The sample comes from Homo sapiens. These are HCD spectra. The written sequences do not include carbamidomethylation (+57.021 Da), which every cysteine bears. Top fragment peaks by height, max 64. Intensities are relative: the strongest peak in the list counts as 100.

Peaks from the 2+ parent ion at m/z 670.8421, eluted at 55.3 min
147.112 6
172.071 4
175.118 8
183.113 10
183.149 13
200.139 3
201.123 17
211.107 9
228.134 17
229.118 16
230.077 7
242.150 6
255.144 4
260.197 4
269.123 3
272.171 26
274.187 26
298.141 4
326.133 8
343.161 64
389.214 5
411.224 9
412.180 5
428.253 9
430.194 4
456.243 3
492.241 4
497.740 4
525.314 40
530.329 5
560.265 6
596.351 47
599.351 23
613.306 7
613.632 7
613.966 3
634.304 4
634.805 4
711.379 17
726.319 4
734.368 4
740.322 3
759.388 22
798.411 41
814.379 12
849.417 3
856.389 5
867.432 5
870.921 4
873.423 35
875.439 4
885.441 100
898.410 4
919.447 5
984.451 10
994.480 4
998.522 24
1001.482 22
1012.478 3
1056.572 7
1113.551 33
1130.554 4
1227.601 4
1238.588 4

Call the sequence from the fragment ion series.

The neutral mass is 1339.670 Da for the 2+ precursor at m/z 670.8421.

y ions read from the C-terminal end; the starting point is water plus a proton (19.018):
y1 175.118: +156.100 = R
y2 272.171: +97.053 = P
y ion 525.314: +253.143 = a gap that fits P + R (order open)
y ion 596.351: +71.037 = A
y ion 711.379: +115.028 = D
y ion 798.411: +87.032 = S
y ion 885.441: +87.030 = S
y ion 998.522: +113.081 = L/I
y ion 1113.551: +115.029 = D
y ion 1227.601: +114.050 = N
Remainder from the last y ion to MH+: 113.08 = L/I

b ions read from the N-terminal end; the starting point is a proton (1.007):
b2 228.134: +227.127 = a gap that fits A + R, or L/I + N, or Q + V (order open)
b3 343.161: +115.027 = D
b4 456.243: +113.082 = L/I

Partial sequence: LNDLSSDA[253.143 Da]PR. Mass does not tell L from I, so L stands for either.

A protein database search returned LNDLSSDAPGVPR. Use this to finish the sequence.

- PGV: calculated 253.143, observed 253.143
Its calculated mass is 1339.673 Da, and the precursor gives 1339.670.

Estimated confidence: 99%
Labelled peaks: {"175.118": "y1+", "183.113": "internal LS-H2O", "200.139": "a2+", "201.123": "internal LS", "211.107": "b2-NH3+", "228.134": "b2+", "229.118": "internal DL", "230.077": "internal ND", "255.144": "y2-NH3+", "272.171": "y2+", "326.133": "b3-NH3+", "343.161": "b3+", "430.194": "internal NDLS", "456.243": "b4+", "525.314": "y5+", "596.351": "y6+", "711.379": "y7+", "798.411": "y8+", "867.432": "y9-H2O+", "885.441": "y9+", "998.522": "y10+", "1113.551": "y11+", "1227.601": "y12+"}